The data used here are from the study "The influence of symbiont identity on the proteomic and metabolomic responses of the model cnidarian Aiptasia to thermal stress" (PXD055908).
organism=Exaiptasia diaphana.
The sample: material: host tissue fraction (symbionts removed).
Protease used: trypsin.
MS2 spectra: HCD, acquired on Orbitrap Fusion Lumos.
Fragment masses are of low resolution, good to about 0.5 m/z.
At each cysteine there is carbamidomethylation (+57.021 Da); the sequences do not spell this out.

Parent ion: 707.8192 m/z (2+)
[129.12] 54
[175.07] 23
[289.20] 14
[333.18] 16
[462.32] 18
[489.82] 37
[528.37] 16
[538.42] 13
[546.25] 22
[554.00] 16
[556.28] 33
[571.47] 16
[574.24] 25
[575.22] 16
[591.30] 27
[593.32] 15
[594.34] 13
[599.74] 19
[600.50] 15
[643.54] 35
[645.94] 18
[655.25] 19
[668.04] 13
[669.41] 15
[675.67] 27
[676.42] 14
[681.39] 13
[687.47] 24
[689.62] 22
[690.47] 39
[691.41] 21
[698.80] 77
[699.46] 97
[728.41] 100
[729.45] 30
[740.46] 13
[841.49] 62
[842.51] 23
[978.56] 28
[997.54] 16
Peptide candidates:
1. ESGYHIHEEASR (confidence 99%)
Modified residues: none
Chemical formula: C59H87N19O22
Mass error: -2.4 ppm
Matched intensity: 55%
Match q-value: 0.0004
From protein: Neutral alpha-glucosidase AB (A0A913XP67)
Organism: Exaiptasia diaphana
Neutral mass: 1413.624 Da
Peak identities: 175.07 -> y1, 333.18 -> y3, 462.32 -> y4, 489.82 -> y8(2+), 546.25 -> a5, 556.28 -> b5-18, 571.47 -> y9(2+), 574.24 -> b5, 591.30 -> y5, 643.54 -> y11(2+), 669.41 -> b6-18, 687.47 -> b6, 698.80 -> p-18(2+), 728.41 -> y6, 729.45 -> y6 M+1, 841.49 -> y7, 842.51 -> y7 M+1, 978.56 -> y8